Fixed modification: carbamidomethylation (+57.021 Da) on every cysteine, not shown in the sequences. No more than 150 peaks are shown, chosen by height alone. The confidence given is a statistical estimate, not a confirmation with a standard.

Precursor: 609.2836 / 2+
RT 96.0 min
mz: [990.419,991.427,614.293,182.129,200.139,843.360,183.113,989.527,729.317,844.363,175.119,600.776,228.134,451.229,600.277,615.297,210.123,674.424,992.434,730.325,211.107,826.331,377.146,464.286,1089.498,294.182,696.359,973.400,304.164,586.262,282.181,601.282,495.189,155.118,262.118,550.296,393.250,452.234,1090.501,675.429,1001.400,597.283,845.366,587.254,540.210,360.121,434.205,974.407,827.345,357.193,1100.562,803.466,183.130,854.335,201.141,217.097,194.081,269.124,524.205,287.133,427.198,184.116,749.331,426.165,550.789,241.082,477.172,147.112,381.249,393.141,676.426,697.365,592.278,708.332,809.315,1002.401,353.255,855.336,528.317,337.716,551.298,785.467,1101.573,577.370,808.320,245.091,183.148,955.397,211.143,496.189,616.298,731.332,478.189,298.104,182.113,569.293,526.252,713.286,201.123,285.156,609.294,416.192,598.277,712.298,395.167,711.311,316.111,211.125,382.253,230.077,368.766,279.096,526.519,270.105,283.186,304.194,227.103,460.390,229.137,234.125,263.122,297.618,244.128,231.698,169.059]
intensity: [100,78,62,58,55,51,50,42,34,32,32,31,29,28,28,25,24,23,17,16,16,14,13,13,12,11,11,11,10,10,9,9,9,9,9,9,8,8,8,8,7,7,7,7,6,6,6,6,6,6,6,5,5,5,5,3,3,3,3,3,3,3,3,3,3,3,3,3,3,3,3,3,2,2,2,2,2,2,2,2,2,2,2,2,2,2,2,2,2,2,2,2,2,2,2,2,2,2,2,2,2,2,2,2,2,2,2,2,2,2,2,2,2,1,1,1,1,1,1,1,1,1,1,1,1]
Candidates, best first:
- QVFNDYFER: 99%
Modifications: none | Elemental formula: C56H76N14O17 | Precursor mass error: +1.1 ppm | Intensity explained: 66% | Bonds covered: 8 of 8 | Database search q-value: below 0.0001 | Protein: peptidylprolyl isomerase (B9G79_00065, A0A1Z3N3N2) | Location: 246-254 | Neutral mass: 1216.553 Da
Interpreted peaks:
* 175.12 = y1
* 304.16 = y2
* 451.23 = y3
* 614.29 = y4
* 729.32 = y5
* 843.36 = y6
* 990.42 = y7
* 1089.50 = y8
* 228.13 = b2
* 287.13 = y2-NH3
* 434.21 = y3-NH3
* 711.31 = y5-H2O
* 712.30 = y5-NH3
* 826.33 = y6-NH3
* 973.40 = y7-NH3
* 210.12 = b2-H2O
* 211.11 = b2-NH3
* 357.19 = b3-H2O
* 586.26 = b5-H2O
* 749.33 = b6-H2O
* 200.14 = a2
* 600.28 = prec-H2O++
* 600.78 = prec-NH3++
* 230.08 = int. ND
* 234.13 = int. FN-CO
* 262.12 = int. FN
* 279.10 = int. DY
* 377.15 = int. FND
* 393.14 = int. NDY
* 426.17 = int. DYF
* 540.21 = int. FNDY
* 201.14 = a2 13C
* 211.13 = b2-H2O 13C
* 229.14 = b2 13C
* 263.12 = int. FN 13C
* 452.23 = y3 13C
* 601.28 = prec-NH3++ 13C
* 615.30 = y4 13C
* 616.30 = y4 13C2
* 730.33 = y5 13C
* 731.33 = y5 13C2
* 844.36 = y6 13C
* 845.37 = y6 13C2
* 974.41 = y7-NH3 13C
* 991.43 = y7 13C
* 992.43 = y7 13C2
* 1090.50 = y8 13C
Probable co-eluting peptide: VQGEEPLAVFK (2+), giving y1 147.11, b3 285.16, y2 294.18, y3 393.25, y4 464.29, y5 577.37, y6 674.42, y7 803.47, y9 989.53

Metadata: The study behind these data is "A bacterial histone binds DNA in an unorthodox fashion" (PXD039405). The sample: organism: Bdellovibrio bacteriovorus; material: cells; extract: whole cell extract; method: Q Exactive, HCD, 120 min gradient. The peptides come from proteins digested with trypsin. Fragmentation type: HCD.